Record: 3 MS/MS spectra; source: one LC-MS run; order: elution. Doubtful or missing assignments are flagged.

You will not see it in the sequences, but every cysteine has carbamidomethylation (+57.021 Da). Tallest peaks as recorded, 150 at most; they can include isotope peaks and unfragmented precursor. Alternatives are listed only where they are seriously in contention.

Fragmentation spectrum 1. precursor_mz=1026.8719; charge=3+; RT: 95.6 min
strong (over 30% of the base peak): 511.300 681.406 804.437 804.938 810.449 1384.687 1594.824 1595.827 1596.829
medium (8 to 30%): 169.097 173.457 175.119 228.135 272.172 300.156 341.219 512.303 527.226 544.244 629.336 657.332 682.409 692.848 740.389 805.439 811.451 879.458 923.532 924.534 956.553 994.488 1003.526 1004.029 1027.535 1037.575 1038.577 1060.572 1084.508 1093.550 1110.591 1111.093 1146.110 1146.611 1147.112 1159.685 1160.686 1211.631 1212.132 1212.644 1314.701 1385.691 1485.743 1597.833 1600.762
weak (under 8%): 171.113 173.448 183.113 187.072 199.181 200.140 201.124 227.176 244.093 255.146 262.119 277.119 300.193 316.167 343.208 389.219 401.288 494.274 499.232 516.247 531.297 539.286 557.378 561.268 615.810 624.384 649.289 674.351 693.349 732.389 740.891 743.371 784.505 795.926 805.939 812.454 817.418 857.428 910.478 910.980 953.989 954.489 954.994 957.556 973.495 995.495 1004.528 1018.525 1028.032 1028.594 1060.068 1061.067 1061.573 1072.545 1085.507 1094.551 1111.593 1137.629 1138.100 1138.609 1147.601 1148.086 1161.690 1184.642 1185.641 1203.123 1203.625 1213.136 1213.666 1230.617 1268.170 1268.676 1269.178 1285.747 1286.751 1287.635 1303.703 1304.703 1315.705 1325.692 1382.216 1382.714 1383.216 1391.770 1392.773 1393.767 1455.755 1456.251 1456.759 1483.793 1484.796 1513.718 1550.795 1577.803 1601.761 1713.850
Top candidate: PAFGGNLMATIVSPDHRPQMATVRPGVMK
Reliability: fairly confident, 90%
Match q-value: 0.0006 | Organism: Fusobacterium nucleatum
Assignments: [(169.097, "b2"), (262.119, "FGG internal"), (300.193, "IVS internal"), (316.167, "b3"), (527.226, "b6-NH3"), (531.297, "y5"), (657.332, "b7"), (795.926, "y14-NH3^2"), (804.437, "y14^2"), (804.938, "y14^2 13C"), (805.439, "y14^2 13C2"), (805.939, "y14^2 13C3"), (910.478, "y16^2"), (910.980, "y16^2 13C"), (953.989, "y17^2"), (954.489, "y17^2 13C"), (954.994, "y17^2 13C2"), (1003.526, "y18^2"), (1004.029, "y18^2 13C"), (1004.528, "y18^2 13C2"), (1060.068, "y19^2"), (1060.572, "y19^2 13C"), (1061.067, "y19^2 13C2"), (1061.573, "y19^2 13C3"), (1110.591, "y20^2"), (1111.093, "y20^2 13C"), (1111.593, "y20^2 13C2"), (1146.110, "y21^2"), (1146.611, "y21^2 13C"), (1147.112, "y21^2 13C2"), (1203.123, "y22-NH3^2"), (1203.625, "y22-NH3^2 13C"), (1211.631, "y22^2"), (1212.132, "y22^2 13C"), (1212.644, "y22^2 13C2"), (1213.136, "y22^2 13C3"), (1268.170, "y23^2"), (1268.676, "y23^2 13C"), (1269.178, "y23^2 13C2"), (1314.701, "y12"), (1315.705, "y12 13C"), (1382.216, "y26^2"), (1382.714, "y26^2 13C"), (1383.216, "y26^2 13C2"), (1455.755, "y27^2"), (1456.251, "y27^2 13C"), (1456.759, "y27^2 13C2")]

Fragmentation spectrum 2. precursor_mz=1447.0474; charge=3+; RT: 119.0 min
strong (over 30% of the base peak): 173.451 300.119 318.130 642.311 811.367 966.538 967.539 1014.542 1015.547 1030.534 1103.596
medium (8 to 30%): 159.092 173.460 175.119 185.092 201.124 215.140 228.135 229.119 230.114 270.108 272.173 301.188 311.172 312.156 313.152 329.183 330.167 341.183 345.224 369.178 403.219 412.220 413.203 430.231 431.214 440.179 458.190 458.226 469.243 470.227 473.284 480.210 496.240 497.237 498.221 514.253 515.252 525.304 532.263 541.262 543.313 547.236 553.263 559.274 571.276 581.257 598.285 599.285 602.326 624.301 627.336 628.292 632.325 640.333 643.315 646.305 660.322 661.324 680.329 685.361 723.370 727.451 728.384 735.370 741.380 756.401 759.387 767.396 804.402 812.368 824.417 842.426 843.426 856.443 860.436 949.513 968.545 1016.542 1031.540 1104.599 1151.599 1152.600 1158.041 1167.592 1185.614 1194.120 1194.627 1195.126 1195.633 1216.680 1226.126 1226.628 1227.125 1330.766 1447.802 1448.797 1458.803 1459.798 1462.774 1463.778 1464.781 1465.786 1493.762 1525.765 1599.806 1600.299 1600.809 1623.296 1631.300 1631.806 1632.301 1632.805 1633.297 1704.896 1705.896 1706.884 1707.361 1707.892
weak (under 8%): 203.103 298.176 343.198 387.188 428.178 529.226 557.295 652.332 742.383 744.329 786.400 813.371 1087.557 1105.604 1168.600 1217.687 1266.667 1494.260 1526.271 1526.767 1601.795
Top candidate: not identified

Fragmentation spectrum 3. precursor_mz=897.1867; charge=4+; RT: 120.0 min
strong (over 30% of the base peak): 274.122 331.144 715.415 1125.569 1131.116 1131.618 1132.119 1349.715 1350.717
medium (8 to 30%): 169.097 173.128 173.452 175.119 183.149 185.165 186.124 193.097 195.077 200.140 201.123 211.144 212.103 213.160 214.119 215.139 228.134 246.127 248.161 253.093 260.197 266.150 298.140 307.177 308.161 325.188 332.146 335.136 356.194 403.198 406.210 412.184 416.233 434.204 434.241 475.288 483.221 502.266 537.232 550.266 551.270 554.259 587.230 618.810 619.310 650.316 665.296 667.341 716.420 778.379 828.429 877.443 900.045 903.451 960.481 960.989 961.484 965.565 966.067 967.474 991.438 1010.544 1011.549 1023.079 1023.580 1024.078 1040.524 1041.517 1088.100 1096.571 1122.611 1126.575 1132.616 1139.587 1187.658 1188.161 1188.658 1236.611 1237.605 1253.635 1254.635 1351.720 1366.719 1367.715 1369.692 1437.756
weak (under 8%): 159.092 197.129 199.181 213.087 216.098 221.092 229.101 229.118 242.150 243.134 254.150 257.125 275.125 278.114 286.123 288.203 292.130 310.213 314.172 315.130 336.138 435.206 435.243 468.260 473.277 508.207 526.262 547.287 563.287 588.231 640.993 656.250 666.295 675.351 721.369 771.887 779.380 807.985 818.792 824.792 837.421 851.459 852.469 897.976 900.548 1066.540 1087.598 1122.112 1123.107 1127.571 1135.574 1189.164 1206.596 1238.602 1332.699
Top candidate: GYNVLQPMGWDSFGLPAENAAIQN[+0.9840]GTHPAIWTK with an M+1 precursor
Reliability: fairly confident, 90%
Organism: Fusobacterium nucleatum
Assignments: [(159.092, "imm. W"), (193.097, "a2"), (221.092, "b2"), (248.161, "y2"), (257.125, "NAA internal"), (286.123, "PMG internal"), (292.130, "SFG internal"), (298.140, "PAE internal"), (315.130, "AEN internal"), (335.136, "b3"), (336.138, "b3 13C"), (406.210, "a4"), (412.184, "PAEN internal"), (416.233, "y3-H2O"), (434.204, "b4"), (434.241, "y3"), (435.206, "b4 13C"), (435.243, "y3 13C"), (468.260, "y8-H2O^2"), (483.221, "PAENA internal"), (547.287, "b5"), (554.259, "PAENAA internal"), (563.287, "y10^2"), (587.230, "PMGWD internal"), (588.231, "PMGWD internal 13C"), (618.810, "y11-NH3^2"), (619.310, "y11-NH3^2 13C"), (675.351, "b6"), (715.415, "y6"), (716.420, "y6 13C"), (903.451, "b8"), (960.481, "y18^2"), (960.989, "y18^2 13C"), (961.484, "y18^2 13C2"), (1010.544, "y9"), (1011.549, "y9 13C"), (1125.569, "y10"), (1126.575, "y10 13C"), (1127.571, "y10 13C2"), (1236.611, "y11-NH3"), (1237.605, "y11-NH3 13C"), (1238.602, "y11-NH3 13C2"), (1253.635, "y11"), (1254.635, "y11 13C"), (1366.719, "y12"), (1367.715, "y12 13C"), (1437.756, "y13")]

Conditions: Organism(s): Fusobacterium nucleatum subsp. nucleatum ATCC 23726. The study maps transcript 5' and 3' ends in Fusobacterium nucleatum and characterises FoxJ, a sigma E-dependent small RNA. Proteomics compared cells overexpressing FoxJ from a plasmid with empty-plasmid controls, by analysis of an excised SDS gel band and by label-free total proteome analysis. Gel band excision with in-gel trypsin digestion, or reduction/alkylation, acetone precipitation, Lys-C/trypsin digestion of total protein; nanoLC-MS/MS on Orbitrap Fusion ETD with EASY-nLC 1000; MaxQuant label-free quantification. Sample details: strain: ATCC 23726; material: cells; genome: NZ_CP028109.1. Digestion was done with trypsin. The mass spectrometer used was Orbitrap Fusion, with HCD as the fragmentation method.